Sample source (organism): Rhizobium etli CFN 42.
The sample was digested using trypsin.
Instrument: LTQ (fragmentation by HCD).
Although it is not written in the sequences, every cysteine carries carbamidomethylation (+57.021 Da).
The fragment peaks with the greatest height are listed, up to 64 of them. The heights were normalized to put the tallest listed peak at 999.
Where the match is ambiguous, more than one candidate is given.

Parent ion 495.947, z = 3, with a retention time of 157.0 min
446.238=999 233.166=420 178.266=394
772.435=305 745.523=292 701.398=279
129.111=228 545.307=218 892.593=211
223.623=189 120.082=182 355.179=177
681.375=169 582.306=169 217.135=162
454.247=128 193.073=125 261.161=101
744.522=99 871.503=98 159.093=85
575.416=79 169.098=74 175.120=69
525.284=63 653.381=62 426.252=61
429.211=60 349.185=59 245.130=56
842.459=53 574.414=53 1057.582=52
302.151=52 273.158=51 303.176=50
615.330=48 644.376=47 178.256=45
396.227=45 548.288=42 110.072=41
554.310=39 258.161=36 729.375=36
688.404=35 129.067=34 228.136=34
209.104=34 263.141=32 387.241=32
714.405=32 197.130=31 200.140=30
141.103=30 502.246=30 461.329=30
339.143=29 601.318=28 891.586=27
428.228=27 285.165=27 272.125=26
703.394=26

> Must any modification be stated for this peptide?
No, none.

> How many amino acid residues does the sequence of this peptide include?
The peptide has 14 residues.

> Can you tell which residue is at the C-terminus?
It is arginine (R).

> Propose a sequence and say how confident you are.
FIPAWVAGVVPSSR (prob. 99%)

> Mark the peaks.
120.082: imm(F)
129.067: internal AG
141.103: internal PA-CO
159.093: imm(W)
169.098: internal PA
175.120: y1+
197.130: internal VP
223.623: y4++
228.136: internal VAG
233.166: a2+
261.161: b2+
272.125: internal PSS
273.158: y5++
349.185: y3+
355.179: internal PAW
428.228: y4-H2O+
429.211: y4-NH3+
446.238: y4+
454.247: internal PAWV
525.284: internal PAWVA
545.307: y5+
582.306: internal PAWVAG
615.330: b5+
644.376: y6+
701.398: y7+
714.405: b6+
772.435: y8+
842.459: b8+
871.503: y9+
1057.582: y10+